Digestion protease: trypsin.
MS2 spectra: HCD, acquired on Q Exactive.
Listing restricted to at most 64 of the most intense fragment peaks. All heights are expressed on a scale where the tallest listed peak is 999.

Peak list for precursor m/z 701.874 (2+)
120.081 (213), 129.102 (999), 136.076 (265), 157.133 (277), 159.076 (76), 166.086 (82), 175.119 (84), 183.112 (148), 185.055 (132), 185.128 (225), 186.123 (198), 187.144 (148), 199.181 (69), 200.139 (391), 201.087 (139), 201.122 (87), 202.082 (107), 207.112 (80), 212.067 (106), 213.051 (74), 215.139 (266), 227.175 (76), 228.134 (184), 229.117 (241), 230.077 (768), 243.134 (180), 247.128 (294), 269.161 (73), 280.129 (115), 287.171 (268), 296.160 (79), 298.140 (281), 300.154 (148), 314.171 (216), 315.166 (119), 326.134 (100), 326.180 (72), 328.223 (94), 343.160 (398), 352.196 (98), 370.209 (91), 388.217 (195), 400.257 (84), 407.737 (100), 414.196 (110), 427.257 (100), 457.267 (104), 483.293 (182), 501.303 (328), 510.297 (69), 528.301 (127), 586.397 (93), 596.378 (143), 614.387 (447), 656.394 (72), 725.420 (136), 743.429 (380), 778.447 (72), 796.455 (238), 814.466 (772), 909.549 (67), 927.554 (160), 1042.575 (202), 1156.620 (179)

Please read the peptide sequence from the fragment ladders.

The 2+ precursor at m/z 701.874 corresponds to a neutral mass of 1401.733 Da.

b-ion series, N-terminus onward, starting at 1.007 (a proton):
b2 159.076: +158.069 = a gap that could be A + S, or G + T
b3 287.171: +128.095 = K
b4 388.217: +101.046 = T
b5 501.303: +113.086 = L/I
b6 614.387: +113.084 = L/I
b7 743.429: +129.042 = E
b8 814.466: +71.037 = A
b9 927.554: +113.088 = L/I
b10 1042.575: +115.021 = D
b11 1156.620: +114.045 = N
Spacing between the final b ion and MH+ minus water: 228.11 = a gap that could be D + L/I, or E + V, or M + P

Putting the steps together: (158.069 Da)KTLLEALDN(228.11 Da). This is not a full sequence. Read L as L or I.

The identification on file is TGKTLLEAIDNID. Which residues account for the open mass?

Gap 158.069 -> TG (158.069)
Gap 228.11 -> ID (228.111)
The whole peptide comes to 1401.735 Da, against 1401.733 measured.

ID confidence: very high
Ions assigned: 247.128 = y2; 159.076 = b2; 287.171 = b3; 388.217 = b4; 501.303 = b5; 614.387 = b6; 743.429 = b7; 814.466 = b8; 407.737 = b8^2; 927.554 = b9; 1042.575 = b10; 1156.620 = b11; 229.117 = y2-H2O; 343.160 = y3-H2O; 269.161 = b3-H2O; 370.209 = b4-H2O; 483.293 = b5-H2O; 596.378 = b6-H2O; 725.420 = b7-H2O; 796.455 = b8-H2O; 296.160 = LEA-H2O internal; 300.154 = AID internal; 314.171 = LEA internal; 328.223 = TLL internal; 400.257 = GKTL internal; 414.196 = AIDN internal; 427.257 = LLEA internal; 457.267 = TLLE internal